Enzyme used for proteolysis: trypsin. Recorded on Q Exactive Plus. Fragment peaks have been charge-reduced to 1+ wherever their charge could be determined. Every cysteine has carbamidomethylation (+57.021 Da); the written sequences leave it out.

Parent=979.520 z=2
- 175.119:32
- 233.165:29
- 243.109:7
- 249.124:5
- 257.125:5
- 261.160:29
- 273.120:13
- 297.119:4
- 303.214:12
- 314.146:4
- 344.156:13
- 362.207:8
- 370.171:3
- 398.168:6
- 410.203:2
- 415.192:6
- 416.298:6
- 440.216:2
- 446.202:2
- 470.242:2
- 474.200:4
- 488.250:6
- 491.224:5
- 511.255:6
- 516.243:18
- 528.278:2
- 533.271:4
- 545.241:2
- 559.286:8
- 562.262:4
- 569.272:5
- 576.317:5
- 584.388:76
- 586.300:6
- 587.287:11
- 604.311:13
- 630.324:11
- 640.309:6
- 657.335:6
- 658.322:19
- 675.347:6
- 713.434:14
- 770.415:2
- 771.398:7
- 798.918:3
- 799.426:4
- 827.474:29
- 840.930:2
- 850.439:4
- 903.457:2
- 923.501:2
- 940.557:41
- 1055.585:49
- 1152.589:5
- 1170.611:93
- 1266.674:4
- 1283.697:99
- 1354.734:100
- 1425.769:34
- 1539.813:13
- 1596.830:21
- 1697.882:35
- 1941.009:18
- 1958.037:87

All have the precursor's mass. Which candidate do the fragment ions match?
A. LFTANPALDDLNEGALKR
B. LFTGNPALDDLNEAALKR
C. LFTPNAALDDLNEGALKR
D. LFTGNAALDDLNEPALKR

D = LFTGNAALDDLNEPALKR.

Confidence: very high
Ions assigned: 175.12 [y1], 303.21 [y2], 416.30 [y3], 584.39 [y5], 713.43 [y6], 827.47 [y7], 940.56 [y8], 1055.59 [y9], 1170.61 [y10], 1283.70 [y11], 1354.73 [y12], 1425.77 [y13], 1539.81 [y14], 770.42 [y14 2+], 1596.83 [y15], 798.92 [y15 2+], 1697.88 [y16], 261.16 [b2], 362.21 [b3], 533.27 [b5], 604.31 [b6], 675.35 [b7], 903.46 [b9], 1266.67 [y11-NH3], 840.93 [y16-NH3 2+], 516.24 [b5-NH3], 586.30 [b6-H2O], 587.29 [b6-NH3], 657.34 [b7-H2O], 658.32 [b7-NH3], 771.40 [b8-NH3], 233.17 [a2], 576.32 [a6], 1958.04 [precursor], 243.11 [int(GNA)], 249.12 [int(FT)], 257.13 [int(NAA)], 273.12 [int(TGN)], 314.15 [int(GNAA)], 344.16 [int(TGNA)], 799.43 [y15 2+ M+1]